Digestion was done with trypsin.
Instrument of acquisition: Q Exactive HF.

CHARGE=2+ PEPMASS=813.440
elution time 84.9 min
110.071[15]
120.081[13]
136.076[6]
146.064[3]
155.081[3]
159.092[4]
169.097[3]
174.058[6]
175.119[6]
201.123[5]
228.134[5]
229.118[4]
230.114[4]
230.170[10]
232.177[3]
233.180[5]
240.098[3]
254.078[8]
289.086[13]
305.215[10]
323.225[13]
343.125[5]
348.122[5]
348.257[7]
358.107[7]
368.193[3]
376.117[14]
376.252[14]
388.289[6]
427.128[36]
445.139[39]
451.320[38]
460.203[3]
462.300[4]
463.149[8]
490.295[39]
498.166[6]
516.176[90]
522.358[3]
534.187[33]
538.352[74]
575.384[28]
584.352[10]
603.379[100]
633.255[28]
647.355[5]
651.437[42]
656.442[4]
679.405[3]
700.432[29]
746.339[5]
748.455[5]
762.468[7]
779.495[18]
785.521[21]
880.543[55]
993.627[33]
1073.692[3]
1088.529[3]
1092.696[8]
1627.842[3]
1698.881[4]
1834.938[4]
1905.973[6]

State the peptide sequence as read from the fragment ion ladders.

Precursor record: m/z 813.440 | charge 2+ | neutral mass 1624.865 Da.

y ions read from the C-terminal end; the starting point is water plus a proton (19.018):
y1 451.320: +432.302 = K(+304.21)
y2 538.352: +87.032 = S
y3 651.437: +113.085 = L/I
y4 779.495: +128.058 = Q
y5 880.543: +101.048 = T
y6 993.627: +113.084 = L/I
y7 1092.696: +99.069 = V
From: last y ion; to: whole peptide (MH+); difference: 533.18 = unidentified residues

From the N-terminus, the b series, with one proton (1.007) as its origin:
b1 174.058: +173.051 = M with the terminal +42.01
b2 289.086: +115.028 = D
b3 376.117: +87.031 = S
b4 463.149: +87.032 = S
b5 534.187: +71.038 = A
b6 633.255: +99.068 = V
b7 746.339: +113.084 = L/I
b 1088.529: +342.190 = possibly R + W (order not shown)
From the end of the b ladder to the whole peptide (MH+, less water): 519.33 = possibly K(+304.21) + S (order not shown)

Match: [+42.0106]-MDSSAVITQISK[+304.2071], calculated mass 1624.867 Da. Note that the steps do not separate L from I.

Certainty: 0.99
Annotation: y1 451.320; y2 538.352; y3 651.437; y4 779.495; y5 880.543; y6 993.627; y7 1092.696; b1 174.058; b2 289.086; b3 376.117; b4 463.149; b5 534.187; b6 633.255; b7 746.339; b10 1088.529; y4-NH3 762.468; b3-H2O 358.107; b4-H2O 445.139; b5-H2O 516.176; a1 146.064; a3 348.122; int. IS 201.123; int. TQ 230.114; whole tag 305.215